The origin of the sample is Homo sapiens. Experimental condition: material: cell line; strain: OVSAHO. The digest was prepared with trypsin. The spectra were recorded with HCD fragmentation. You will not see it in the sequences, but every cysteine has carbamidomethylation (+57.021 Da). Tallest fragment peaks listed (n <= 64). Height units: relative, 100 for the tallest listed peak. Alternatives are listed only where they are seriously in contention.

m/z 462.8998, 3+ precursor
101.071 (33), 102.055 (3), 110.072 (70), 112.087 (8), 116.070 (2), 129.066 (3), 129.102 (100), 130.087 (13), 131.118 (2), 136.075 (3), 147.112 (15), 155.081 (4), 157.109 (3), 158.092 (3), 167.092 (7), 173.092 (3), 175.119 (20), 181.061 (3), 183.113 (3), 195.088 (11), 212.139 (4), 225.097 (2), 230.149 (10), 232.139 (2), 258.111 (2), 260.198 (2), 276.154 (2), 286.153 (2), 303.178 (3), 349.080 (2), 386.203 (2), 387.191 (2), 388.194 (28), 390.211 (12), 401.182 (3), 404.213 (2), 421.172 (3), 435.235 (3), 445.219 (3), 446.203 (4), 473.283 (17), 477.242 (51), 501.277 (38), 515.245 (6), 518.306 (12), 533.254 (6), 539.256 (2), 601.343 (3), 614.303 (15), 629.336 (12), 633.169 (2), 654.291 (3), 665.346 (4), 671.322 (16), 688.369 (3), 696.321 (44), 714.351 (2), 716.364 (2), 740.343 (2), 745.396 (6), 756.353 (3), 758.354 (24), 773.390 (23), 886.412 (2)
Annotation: 175.119 y1, 303.178 y2, 390.211 y3, 477.242 y4, 614.303 y5, 671.322 y6, 758.354 y7, 886.412 y8, 388.194 b4, 501.277 b5, 629.336 b6, 716.364 b7, 773.390 b8, 157.109 y1-H2O, 158.092 y1-NH3, 286.153 y2-NH3, 654.291 y6-NH3, 740.343 y7-H2O, 473.283 a5, 601.343 a6, 688.369 a7, 745.396 a8, 167.092 int(GH-CO), 195.088 int(GH), 225.097 int(HS), 386.203 int(SGLQ), 101.071 imm. Q, 110.072 imm. H, 112.087 imm. R-NH3
Candidate peptides:
1) RSSGLQSGHSSQR, confident
PTMs: none; Elemental formula: C53H91N23O21; Calculated monoisotopic mass: 1385.6760 Da; Share of listed intensity explained: 60%; Bonds covered: 9 of 12; Species: Homo sapiens; Neutral mass: 1385.678 Da